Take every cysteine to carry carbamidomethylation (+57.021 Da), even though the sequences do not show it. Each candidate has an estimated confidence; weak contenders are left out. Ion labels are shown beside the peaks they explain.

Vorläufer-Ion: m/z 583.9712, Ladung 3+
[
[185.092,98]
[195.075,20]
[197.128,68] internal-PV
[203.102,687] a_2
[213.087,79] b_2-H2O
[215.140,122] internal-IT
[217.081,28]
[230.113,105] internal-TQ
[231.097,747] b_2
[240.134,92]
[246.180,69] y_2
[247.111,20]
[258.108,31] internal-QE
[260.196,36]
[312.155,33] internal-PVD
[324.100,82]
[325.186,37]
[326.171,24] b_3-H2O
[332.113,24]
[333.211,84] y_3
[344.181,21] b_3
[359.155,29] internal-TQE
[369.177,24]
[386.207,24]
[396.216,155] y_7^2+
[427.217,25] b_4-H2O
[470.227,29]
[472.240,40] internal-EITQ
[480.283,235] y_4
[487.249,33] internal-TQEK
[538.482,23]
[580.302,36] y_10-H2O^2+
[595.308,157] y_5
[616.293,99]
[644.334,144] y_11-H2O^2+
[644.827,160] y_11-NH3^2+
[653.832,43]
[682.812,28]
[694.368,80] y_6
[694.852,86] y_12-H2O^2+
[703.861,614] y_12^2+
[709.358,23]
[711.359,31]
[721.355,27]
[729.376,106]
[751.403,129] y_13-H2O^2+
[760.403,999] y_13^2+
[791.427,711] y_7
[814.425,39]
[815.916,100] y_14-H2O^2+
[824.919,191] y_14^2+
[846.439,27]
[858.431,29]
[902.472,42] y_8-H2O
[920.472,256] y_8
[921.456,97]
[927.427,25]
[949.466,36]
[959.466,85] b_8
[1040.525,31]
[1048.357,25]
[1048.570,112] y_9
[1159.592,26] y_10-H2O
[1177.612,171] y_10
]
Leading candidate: TEITQEKEPVDFSVK
Conf.: firm
Other candidates: none close
Modifications: none | Molecular formula: C77H124N18O28 | Matched intensity: 85% | Backbone bonds with an ion: 12 of 14

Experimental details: The sample was prepared from Homo sapiens. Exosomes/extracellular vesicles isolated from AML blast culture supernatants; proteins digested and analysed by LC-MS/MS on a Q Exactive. Proteins were digested with trypsin. The method of fragmentation was HCD.